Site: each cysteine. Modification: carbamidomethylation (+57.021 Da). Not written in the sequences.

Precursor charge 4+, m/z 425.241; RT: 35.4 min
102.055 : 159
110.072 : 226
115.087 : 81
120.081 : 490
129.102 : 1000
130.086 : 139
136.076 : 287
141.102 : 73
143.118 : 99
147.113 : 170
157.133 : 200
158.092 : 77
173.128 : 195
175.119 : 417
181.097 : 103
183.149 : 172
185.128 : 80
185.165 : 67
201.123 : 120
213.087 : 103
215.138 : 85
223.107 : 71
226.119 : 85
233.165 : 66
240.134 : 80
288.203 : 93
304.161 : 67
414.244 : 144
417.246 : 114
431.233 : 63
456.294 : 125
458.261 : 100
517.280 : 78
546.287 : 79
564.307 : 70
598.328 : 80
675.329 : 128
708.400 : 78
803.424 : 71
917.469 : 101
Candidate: KTVELPLNKEEIER, firm
Modified residues: none
Formula: C74H128N20O25
Cleavages seen: 9 of 13
Protein: U3 small nucleolar RNA-associated protein 14 homolog A (UTP14A, Q9BVJ6)
Protein's organism: Homo sapiens
Observed mass: 1696.935 Da
Residues whose order the peaks leave open: K1-E4, P6-L7
Peaks accounted for:
102.055,imm. E
158.092,y1-NH3
175.119,y1
304.161,y2
417.246,y3
458.261,b4
546.287,y4
564.307,y9++
675.329,y5
803.424,y6
917.469,y7

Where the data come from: Sample organism: Homo sapiens. The sample: material: peripheral blood mononuclear cells; treatment: untreated control; extract: nuclear proteins; method: Q Exactive LC-MS/MS. Proteolysis: trypsin. Fragmented using HCD.